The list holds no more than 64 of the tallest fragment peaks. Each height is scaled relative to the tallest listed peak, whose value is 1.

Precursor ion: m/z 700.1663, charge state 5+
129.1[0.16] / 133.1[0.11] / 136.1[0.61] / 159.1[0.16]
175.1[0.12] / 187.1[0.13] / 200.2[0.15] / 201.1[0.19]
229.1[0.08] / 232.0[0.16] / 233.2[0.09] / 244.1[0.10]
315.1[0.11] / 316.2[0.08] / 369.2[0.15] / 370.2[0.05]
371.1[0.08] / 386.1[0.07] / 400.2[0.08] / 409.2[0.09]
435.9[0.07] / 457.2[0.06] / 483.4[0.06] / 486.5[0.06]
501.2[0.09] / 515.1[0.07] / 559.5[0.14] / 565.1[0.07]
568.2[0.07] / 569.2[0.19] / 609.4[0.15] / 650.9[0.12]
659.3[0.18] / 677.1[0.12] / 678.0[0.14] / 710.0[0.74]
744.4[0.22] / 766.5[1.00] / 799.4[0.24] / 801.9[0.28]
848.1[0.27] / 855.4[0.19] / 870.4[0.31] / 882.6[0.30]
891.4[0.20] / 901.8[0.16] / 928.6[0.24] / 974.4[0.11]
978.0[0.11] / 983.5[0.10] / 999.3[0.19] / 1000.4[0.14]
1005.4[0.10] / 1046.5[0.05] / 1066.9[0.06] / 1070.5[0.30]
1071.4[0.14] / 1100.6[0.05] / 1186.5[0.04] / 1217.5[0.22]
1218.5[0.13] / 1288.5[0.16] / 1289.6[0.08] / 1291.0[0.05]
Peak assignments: y1 175.1, y2 232.0, y3 369.2, y5 569.2, y7 799.4, y7++ 400.2, y8 870.4, y8++ 435.9, y9 999.3, y10 1070.5, y11 1217.5, y11++ 609.4, y12 1288.5, y15++ 801.9, y17++ 901.8, y18++ 983.5, b9++ 559.5, b11++ 659.3, b12++ 710.0, b13++ 766.5, b14++ 848.1, b17++ 1005.4, y18-H2O++ 974.4, b9-NH3 1100.6, b15-H2O++ 882.6, a1 129.1, a2 200.2, b6 or y14++ 744.4, b7 or b15++ 891.4, imm(Y) 136.1, y3 iso1 370.2, y9 iso1 1000.4, y10 iso1 1071.4, y11 iso1 1218.5, y12 iso1 1289.6
Proposed sequence: RAVNRFM[Oxidation]LLLSTLYSLDAQAFAEATESLHGR (high)
PTMs: oxidation on M7
Molecular formula: C154H246N44O47S
Theoretical neutral mass: 3495.7933 Da
Explained intensity: 73%
Residues the ladder does not order: R1-L9, L10-S11, S15-L16, A18-Q19, T25-E26, S27-L28

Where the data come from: Enzyme used for proteolysis: trypsin. MS/MS on Orbitrap Fusion, fragmentation by HCD. MS2 resolution: low (0.5 m/z tolerance).